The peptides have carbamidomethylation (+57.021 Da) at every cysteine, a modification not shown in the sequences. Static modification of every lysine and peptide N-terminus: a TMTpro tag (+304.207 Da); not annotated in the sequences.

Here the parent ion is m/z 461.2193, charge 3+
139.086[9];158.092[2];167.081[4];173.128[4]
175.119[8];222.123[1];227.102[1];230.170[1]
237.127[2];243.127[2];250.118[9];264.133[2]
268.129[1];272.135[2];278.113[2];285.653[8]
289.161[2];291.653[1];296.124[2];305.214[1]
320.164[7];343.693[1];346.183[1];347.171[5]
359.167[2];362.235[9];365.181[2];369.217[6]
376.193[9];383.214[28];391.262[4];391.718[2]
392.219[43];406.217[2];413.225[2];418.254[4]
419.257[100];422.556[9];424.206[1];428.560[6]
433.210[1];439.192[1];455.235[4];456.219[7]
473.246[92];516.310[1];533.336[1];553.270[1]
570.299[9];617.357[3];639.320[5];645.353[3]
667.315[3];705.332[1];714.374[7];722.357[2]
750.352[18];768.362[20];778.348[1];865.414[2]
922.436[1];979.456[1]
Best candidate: GGPES(ph)PPSNR
Certainty: very high
Modifications: phosphorylation on S5; Share of listed intensity explained: 65%; Cleavages seen: 9 of 9; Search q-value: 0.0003; Organism: Homo sapiens; Precursor neutral mass: 1380.636 Da
Ions assigned:
m/z 175.119: y1
m/z 289.161: y2
m/z 376.193: y3
m/z 473.246: y4
m/z 237.127: y4++
m/z 570.299: y5
m/z 285.653: y5++
m/z 362.235: b1
m/z 419.257: b2
m/z 516.310: b3
m/z 645.353: b4
m/z 158.092: y1-NH3
m/z 272.135: y2-NH3
m/z 359.167: y3-NH3
m/z 455.235: y4-H2O
m/z 456.219: y4-NH3
m/z 553.270: y5-NH3
m/z 639.320: y6-H3PO4
m/z 320.164: y6-H3PO4++
m/z 768.362: y7-H3PO4
m/z 865.414: y8-H3PO4
m/z 433.210: y8-H3PO4++
m/z 922.436: y9-H3PO4
m/z 714.374: b5-H3PO4
m/z 391.262: a2
m/z 617.357: a4
m/z 428.560: precursor-H3PO4+++
m/z 227.102: internal PE
m/z 305.214: tag ion

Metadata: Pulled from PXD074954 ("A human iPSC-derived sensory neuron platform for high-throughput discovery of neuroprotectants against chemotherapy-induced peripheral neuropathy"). Species of origin: Homo sapiens. Conditions of this sample: run type: fraction series; extract: Fe-NTA phosphopeptide enrichment; fraction: 7. Proteins were digested with trypsin. Acquisition details: instrument Orbitrap Ascend, fragmentation HCD.